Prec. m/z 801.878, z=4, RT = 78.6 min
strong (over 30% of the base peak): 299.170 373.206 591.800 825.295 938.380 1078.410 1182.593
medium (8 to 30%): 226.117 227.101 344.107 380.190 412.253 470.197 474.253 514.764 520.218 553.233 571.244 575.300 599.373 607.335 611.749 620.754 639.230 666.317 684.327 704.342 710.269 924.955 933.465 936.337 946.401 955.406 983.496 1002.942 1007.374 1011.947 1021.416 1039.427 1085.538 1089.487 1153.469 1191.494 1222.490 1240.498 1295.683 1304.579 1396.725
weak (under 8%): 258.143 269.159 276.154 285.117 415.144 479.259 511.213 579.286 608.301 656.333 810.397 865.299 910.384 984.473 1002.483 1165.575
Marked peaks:
  1182.593 y11
  938.380 b9
  373.206 y3
  825.295 b8
  591.800 y11^2+
  1021.416 b10-H2O
  933.465 y18^2+
  704.342 y6
  1222.490 b12-H2O
  611.749 b12-H2O^2+
  514.764 y9^2+
  946.401 b19-H2O^2+
  620.754 b12^2+
  1039.427 b10
  380.190 internal-PGPQ
  575.300 y5
  710.269 b7
  1085.538 y10
  1240.498 b12
  955.406 b19^2+
  1002.942 b20-H2O^2+
  1153.469 b11
  1295.683 y12
  344.107 b3
  226.117 internal-PQ
  1011.947 b20^2+
  520.218 b10^2+
  474.253 y4
  639.230 b6
  227.101 internal-PE
  1396.725 y13
  924.955 y18-NH3^2+
  276.154 y2
  1165.575 y11-NH3
  608.301 internal-PGPQVE
  511.213 b10-H2O^2+
  479.259 internal-PGPQV
  415.144 b4
  910.384 a9
  258.143 y2-H2O
What it could be:
- [Acetyl]-ADDASHADLTNSVSGSTHTIPGPQVETTPEK (firm, 99%)
Modifications: acetylation on the N-terminus; Monoisotopic mass: 3203.4855 Da; Share of listed intensity explained: 68%; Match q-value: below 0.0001; Protein match: Caveolae associated protein 2a (CAVIN2, A0A671W2Q9); Protein's organism: Sparus aurata; Neutral mass: 3203.483 Da

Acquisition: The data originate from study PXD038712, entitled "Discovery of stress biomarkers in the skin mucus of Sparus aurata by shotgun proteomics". Biological source: Sparus aurata. Sample details: material: skin mucus; treatment: hypoxia. Protease: trypsin. Measured on Q Exactive.